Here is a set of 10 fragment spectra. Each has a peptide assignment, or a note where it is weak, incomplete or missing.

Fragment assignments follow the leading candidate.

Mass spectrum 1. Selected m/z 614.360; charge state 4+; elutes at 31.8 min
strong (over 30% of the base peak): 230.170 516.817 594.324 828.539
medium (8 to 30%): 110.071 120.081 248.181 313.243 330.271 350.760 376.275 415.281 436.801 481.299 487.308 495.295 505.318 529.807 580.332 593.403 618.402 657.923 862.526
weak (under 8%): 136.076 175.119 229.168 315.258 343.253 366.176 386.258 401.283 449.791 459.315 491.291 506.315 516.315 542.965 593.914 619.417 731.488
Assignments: {"230.170": "intact tag", "315.258": "a1+", "343.253": "b1+", "350.760": "b2++", "376.275": "y1+", "415.281": "b3++", "487.308": "y2-H2O+", "495.295": "b4++", "505.318": "y2+", "542.965": "b7+++", "593.403": "y6++", "618.402": "y3+", "657.923": "y7++", "731.488": "y4+", "828.539": "y5+"}
Peptide: [TMT6plex]-LK[TMT6plex]EC[Carbamidomethyl]C[Trioxidation]EK[TMT6plex]PLLEK[TMT6plex]
Probability: 0.90

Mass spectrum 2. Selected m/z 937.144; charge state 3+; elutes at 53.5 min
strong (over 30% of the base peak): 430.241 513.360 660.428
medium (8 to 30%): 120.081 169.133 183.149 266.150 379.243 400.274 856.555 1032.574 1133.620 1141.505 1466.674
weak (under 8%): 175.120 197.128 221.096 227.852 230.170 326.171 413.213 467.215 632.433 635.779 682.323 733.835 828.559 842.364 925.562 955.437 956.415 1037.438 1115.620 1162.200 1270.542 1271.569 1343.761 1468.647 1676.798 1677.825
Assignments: {"120.081": "Imm-F", "169.133": "internal-PV-CO", "175.120": "y1+", "197.128": "internal-PV", "230.170": "intact tag", "326.171": "internal-PVE", "400.274": "b2+", "413.213": "y4-NH3+", "430.241": "y4+", "513.360": "b3+", "632.433": "a4+", "635.779": "y11++", "660.428": "b4+", "682.323": "y6+", "733.835": "y13++", "842.364": "y7+", "955.437": "y8+", "1032.574": "b7+", "1115.620": "b8-H2O+", "1133.620": "b8+", "1141.505": "y10+", "1270.542": "y11+", "1343.761": "b10+", "1466.674": "y13+", "1676.798": "y15+"}
Peptide: [TMT6plex]-GLLFP[Oxidation]VC[Carbamidomethyl]TPLPVEGELC[Carbamidomethyl]HDPASR
Probability: 0.55

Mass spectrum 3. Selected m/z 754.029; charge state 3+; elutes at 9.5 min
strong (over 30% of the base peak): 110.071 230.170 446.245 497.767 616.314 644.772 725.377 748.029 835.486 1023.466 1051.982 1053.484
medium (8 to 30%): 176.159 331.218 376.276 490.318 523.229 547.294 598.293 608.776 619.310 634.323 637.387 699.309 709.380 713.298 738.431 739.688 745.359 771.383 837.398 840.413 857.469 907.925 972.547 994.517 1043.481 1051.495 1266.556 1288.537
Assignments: {"110.071": "Imm-H", "230.170": "intact tag", "331.218": "b1+", "376.276": "y1+", "446.245": "b2+", "490.318": "y2+", "547.294": "b3+", "616.314": "b4-H2O+", "619.310": "y8++", "634.323": "b4+", "637.387": "y3+", "644.772": "b9++", "713.298": "b10++", "738.431": "y4+", "745.359": "y10++", "748.029": "precursor-H2O+++", "771.383": "b5+", "835.486": "y5+", "907.925": "y13++", "972.547": "y6+", "1023.466": "b7+", "1288.537": "b9+"}
Peptide: [TMT6plex]-TDTSHHDQDHPTFNK[TMT6plex] with a sodium ion in place of a proton (+21.982 Da); the site is not settled
Probability: 0.90

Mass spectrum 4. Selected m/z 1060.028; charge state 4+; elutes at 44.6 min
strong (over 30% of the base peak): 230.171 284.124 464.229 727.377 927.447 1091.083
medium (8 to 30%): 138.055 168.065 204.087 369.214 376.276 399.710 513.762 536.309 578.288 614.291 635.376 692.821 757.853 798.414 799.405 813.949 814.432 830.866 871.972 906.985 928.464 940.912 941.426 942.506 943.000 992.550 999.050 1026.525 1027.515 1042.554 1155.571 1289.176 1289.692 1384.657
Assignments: {"230.171": "intact tag", "284.124": "internal-PAD", "369.214": "internal-PSLA", "376.276": "y1+", "399.710": "b5++", "464.229": "b6++", "513.762": "b7++", "536.309": "y2+", "578.288": "b8++", "614.291": "b3+", "635.376": "y3+", "692.821": "b10++", "727.377": "b4+", "798.414": "b5+", "813.949": "y9++", "830.866": "b12++", "906.985": "y11++", "927.447": "b6+", "942.506": "y12++", "943.000": "y12++ iso1", "999.050": "y13++", "1026.525": "b7+", "1042.554": "y14++", "1091.083": "y15++", "1155.571": "b8+", "1289.176": "y19++", "1384.657": "b10+"}
Peptide: [TMT6plex]-SHC[Carbamidomethyl]IAEVENDEM[Oxidation]PADLPSLAADFVE[Carbamidomethyl]SK[TMT6plex]DVC[Carbamidomethyl]K[TMT6plex]
Probability: 0.40
Alternatives: [TMT6plex]-SHC[Carbamidomethyl]IAEVENDEM[Oxidation]PADLPSLAADFVESK[TMT6plex]D[Carbamidomethyl]VC[Carbamidomethyl]K[TMT6plex] [0.30]

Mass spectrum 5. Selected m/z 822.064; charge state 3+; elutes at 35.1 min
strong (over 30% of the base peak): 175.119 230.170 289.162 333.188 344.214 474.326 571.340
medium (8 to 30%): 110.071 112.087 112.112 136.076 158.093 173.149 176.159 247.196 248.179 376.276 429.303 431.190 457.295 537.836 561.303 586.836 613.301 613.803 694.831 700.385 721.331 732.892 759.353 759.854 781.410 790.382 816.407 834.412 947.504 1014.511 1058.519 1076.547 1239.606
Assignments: {"112.087": "Imm-R-NH3", "136.076": "Imm-Y", "158.093": "y1-NH3+", "175.119": "y1+", "230.170": "intact tag", "333.188": "y3+", "344.214": "b1+", "429.303": "a2+", "431.190": "y4-NH3+", "457.295": "b2+", "561.303": "y5+", "571.340": "b3+", "613.301": "b6++", "613.803": "b6++ iso1", "694.831": "b7++", "700.385": "b4+", "721.331": "y6+", "759.353": "b8++", "759.854": "b8++ iso1", "816.407": "y7-H2O+", "834.412": "y7+", "947.504": "y8+", "1058.519": "y9-H2O+", "1076.547": "y9+", "1239.606": "y10+"}
Peptide: [TMT6plex]-NLNEK[TMT6plex]DYELLC[Carbamidomethyl]LDGTR with an iron(III) ion in place of three protons (+52.911 Da) (unlocalised)
Probability: 0.90

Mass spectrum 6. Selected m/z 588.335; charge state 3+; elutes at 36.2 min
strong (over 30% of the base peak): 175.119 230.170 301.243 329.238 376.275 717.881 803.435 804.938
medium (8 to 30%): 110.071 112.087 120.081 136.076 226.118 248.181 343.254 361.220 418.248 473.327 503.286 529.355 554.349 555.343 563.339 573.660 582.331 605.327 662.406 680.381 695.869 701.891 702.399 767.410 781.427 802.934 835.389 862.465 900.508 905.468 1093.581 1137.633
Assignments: nothing assigned
Peptide: no reliable match

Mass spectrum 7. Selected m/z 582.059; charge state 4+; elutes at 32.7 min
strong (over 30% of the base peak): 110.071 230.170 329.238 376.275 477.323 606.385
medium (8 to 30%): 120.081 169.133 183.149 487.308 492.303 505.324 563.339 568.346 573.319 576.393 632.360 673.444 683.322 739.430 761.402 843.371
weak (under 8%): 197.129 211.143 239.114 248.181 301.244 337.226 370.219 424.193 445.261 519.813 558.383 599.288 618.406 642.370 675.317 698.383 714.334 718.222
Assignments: {"110.071": "Imm-H", "169.133": "internal-PV-CO", "197.129": "internal-PV", "230.170": "intact tag", "239.114": "internal-TH", "301.244": "a1+", "329.238": "b1+", "337.226": "y4++", "376.275": "y1+", "424.193": "internal-THQG", "477.323": "y2+", "492.303": "b2+", "558.383": "y3-H2O+", "563.339": "b3+", "576.393": "y3+", "673.444": "y4+", "683.322": "b10++", "714.334": "b4+", "843.371": "b5+"}
Peptide: [TMT6plex]-VYAC[Trioxidation]EVTHQGLSSPVTK[TMT6plex]
Probability: 0.90

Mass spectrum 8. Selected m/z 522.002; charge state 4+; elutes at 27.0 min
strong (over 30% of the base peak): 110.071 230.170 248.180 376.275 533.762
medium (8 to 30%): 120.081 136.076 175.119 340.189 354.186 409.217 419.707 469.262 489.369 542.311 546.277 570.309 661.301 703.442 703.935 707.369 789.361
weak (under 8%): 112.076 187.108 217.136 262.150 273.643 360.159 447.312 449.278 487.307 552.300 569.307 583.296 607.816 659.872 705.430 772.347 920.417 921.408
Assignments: {"110.071": "Imm-H", "120.081": "Imm-F", "175.119": "y1+", "230.170": "intact tag", "262.150": "y2+", "273.643": "y4++", "354.186": "b4++", "360.159": "internal-MLD", "409.217": "y3+", "419.707": "b5++", "469.262": "b2+", "533.762": "b7++", "542.311": "a3+", "546.277": "y4+", "552.300": "b3-H2O+", "570.309": "b3+", "583.296": "b8++", "661.301": "y5+", "707.369": "b4+", "772.347": "y6-NH3+", "789.361": "y6+"}
Peptide: [TMT6plex]-QQ[Ammonia-loss]THMLDVMQDHFSR
Probability: 0.35
Alternatives: [TMT6plex]-Q[Ammonia-loss]QTHMLDVMQDHFSR [0.35]

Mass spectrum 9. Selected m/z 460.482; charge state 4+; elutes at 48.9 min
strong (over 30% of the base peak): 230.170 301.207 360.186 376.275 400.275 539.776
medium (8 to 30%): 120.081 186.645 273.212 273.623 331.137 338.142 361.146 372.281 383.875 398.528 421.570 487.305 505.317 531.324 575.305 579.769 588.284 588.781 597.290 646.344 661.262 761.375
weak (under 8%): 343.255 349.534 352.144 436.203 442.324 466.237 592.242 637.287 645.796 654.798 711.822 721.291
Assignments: {"120.081": "Imm-F", "230.170": "intact tag", "273.212": "a1+", "301.207": "b1+", "372.281": "a2+", "376.275": "y1+", "400.275": "b2+", "466.237": "y6++", "539.776": "y7++", "588.284": "y8-H2O++", "588.781": "y8-NH3++", "597.290": "y8++", "645.796": "y9-H2O++", "646.344": "b4+", "654.798": "y9++", "761.375": "b5+"}
Peptide: [TMT6plex]-AVMDDFAAFVEK[TMT6plex], carrying a calcium ion in place of two protons (+37.947 Da) at an undetermined site
Probability: 0.90

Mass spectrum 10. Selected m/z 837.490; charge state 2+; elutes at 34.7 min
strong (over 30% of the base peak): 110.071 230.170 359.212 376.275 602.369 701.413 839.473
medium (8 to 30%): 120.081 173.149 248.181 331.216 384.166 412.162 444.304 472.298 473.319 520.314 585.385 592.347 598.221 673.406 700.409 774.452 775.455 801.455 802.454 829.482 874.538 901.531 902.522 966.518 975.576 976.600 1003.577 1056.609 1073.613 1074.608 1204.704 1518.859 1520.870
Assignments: {"230.170": "intact tag", "331.216": "a1+", "359.212": "b1+", "376.275": "y1+", "444.304": "a2+", "472.298": "b2+", "585.385": "b3+", "602.369": "y3+", "673.406": "y4+", "700.409": "b4+", "774.452": "y5+", "801.455": "b5+"}
Peptide: [TMT6plex]-ELLDTVTAPQ[Deamidated]K[TMT6plex]
Probability: 0.98

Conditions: Species sampled: Homo sapiens. Protein digestion was performed with trypsin. Instrument: Orbitrap Exploris 480; fragmentation: HCD.